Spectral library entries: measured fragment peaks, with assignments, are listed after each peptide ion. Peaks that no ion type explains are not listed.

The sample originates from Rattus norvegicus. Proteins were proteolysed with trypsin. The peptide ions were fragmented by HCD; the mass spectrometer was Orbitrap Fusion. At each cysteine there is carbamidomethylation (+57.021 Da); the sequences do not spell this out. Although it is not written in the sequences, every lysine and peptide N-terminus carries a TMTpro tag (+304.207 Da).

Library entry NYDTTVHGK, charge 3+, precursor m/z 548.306
peak 136.076 / 8 "immonium Y"; peak 167.093 / 2 "internal-HG-CO"; peak 195.088 / 8 "internal-HG"; peak 209.140 / 2 "internal-VH-CO"; peak 237.135 / 5 "internal-VH"; peak 279.097 / 3 "internal-YD";
peak 305.214 / 13 "tag ion"; peak 323.204 / 69 "y3^2+"; peak 372.738 / 4 "y4^2+"; peak 419.257 / 27 "b1"; peak 451.320 / 19 "y1"; peak 508.341 / 100 "y2";
peak 554.325 / 5 "a2"; peak 582.320 / 20 "b2"; peak 645.400 / 44 "y3"; peak 697.347 / 42 "b3"; peak 744.468 / 5 "y4"; peak 770.399 / 3 "a4";
peak 780.384 / 10 "b4-H2O"; peak 798.395 / 21 "b4"; peak 871.448 / 7 "a5"; peak 881.432 / 20 "b5-H2O"; peak 899.442 / 27 "b5"; peak 970.515 / 5 "a6";
peak 980.500 / 6 "b6-H2O"; peak 998.510 / 10 "b6"
How sure: 0.99

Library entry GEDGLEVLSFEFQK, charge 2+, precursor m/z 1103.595
peak 120.081 / 12 "immonium F"; peak 277.118 / 6 "internal-FE"; peak 305.214 / 55 "tag ion"; peak 362.236 / 14 "b1"; peak 451.320 / 100 "y1"; peak 491.278 / 12 "b2";
peak 562.352 / 8 "y2-NH3"; peak 579.378 / 21 "y2"; peak 606.305 / 47 "b3"; peak 663.327 / 21 "b4"; peak 726.446 / 29 "y3"; peak 748.415 / 14 "a5";
peak 776.410 / 19 "b5"; peak 855.489 / 16 "y4"; peak 877.458 / 8 "a6"; peak 905.453 / 61 "b6"; peak 976.526 / 8 "a7"; peak 1002.558 / 15 "y5";
peak 1004.521 / 37 "b7"; peak 1089.589 / 24 "y6"; peak 1117.604 / 22 "b8"; peak 1186.628 / 8 "b9-H2O"; peak 1202.675 / 10 "y7"; peak 1204.634 / 5 "b9";
peak 1301.742 / 6 "y8"; peak 1430.789 / 5 "y9"; peak 1480.746 / 7 "b11"
How sure: 0.99

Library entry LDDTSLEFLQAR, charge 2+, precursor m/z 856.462
peak 120.081 / 26 "immonium F"; peak 158.092 / 17 "y1-NH3"; peak 175.119 / 67 "y1"; peak 246.156 / 15 "y2"; peak 305.214 / 100 "tag ion"; peak 374.214 / 14 "y3";
peak 390.304 / 22 "a1"; peak 418.299 / 27 "b1"; peak 533.325 / 23 "b2"; peak 634.367 / 42 "y5"; peak 648.352 / 27 "b3"; peak 749.401 / 10 "b4";
peak 818.423 / 12 "b5-H2O"; peak 836.430 / 13 "b5"; peak 1064.574 / 33 "y9"; peak 1078.555 / 18 "b7"; peak 1179.600 / 26 "y10"
How sure: 0.99

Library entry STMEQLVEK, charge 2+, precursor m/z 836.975
peak 258.109 / 7 "internal-EQ"; peak 305.214 / 80 "tag ion"; peak 364.251 / 7 "a1"; peak 389.149 / 7 "internal-MEQ"; peak 392.246 / 50 "b1"; peak 451.320 / 100 "y1";
peak 475.283 / 7 "b2-H2O"; peak 493.294 / 32 "b2"; peak 562.351 / 10 "y2-H2O"; peak 580.362 / 71 "y2"; peak 596.339 / 9 "a3"; peak 606.325 / 7 "b3-H2O";
peak 624.334 / 22 "b3"; peak 679.430 / 43 "y3"; peak 725.381 / 12 "a4"; peak 753.377 / 47 "b4"; peak 792.515 / 24 "y4"; peak 828.464 / 7 "p-NH3^2+";
peak 853.441 / 13 "a5"; peak 881.435 / 89 "b5"; peak 903.547 / 7 "y5-NH3"; peak 920.573 / 17 "y5"; peak 966.524 / 14 "a6"; peak 994.519 / 72 "b6";
peak 1049.614 / 9 "y6"; peak 1093.587 / 44 "b7"; peak 1180.654 / 7 "y7"; peak 1222.633 / 20 "b8"
How sure: 0.99